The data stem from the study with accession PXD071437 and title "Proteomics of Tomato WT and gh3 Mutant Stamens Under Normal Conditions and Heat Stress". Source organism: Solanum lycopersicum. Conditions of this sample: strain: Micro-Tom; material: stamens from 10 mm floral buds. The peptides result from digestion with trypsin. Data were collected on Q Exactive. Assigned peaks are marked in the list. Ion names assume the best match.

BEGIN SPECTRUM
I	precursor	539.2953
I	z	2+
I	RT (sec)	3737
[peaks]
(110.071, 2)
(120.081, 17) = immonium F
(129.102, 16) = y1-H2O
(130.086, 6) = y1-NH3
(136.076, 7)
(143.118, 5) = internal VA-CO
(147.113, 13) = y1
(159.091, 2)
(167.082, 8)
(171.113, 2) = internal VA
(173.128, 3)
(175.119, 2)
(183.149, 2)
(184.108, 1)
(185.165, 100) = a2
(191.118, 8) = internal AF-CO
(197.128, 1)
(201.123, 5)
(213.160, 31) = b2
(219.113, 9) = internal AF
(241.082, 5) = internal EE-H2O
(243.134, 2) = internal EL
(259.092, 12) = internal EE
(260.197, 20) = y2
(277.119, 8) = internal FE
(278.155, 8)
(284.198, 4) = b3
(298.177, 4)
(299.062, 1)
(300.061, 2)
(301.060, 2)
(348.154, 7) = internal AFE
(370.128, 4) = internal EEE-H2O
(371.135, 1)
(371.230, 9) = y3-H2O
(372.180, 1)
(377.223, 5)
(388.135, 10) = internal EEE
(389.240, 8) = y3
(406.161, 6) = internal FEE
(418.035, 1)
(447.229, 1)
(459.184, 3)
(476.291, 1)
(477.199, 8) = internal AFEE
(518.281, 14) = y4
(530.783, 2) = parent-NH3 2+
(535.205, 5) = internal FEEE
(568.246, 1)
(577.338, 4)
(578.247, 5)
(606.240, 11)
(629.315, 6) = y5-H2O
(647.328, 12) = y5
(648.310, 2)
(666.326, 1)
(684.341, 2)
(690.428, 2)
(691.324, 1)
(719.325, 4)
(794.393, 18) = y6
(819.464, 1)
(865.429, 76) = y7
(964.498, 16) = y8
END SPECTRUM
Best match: IVAFEEELK (secure)
Modified residues: none; Precursor error: +0.6 ppm; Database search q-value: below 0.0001; From protein: Phenylalanine ammonia-lyase (LOC101243656, A0A3Q7IPA2); Location: 614-622; Observed mass: 1076.576 Da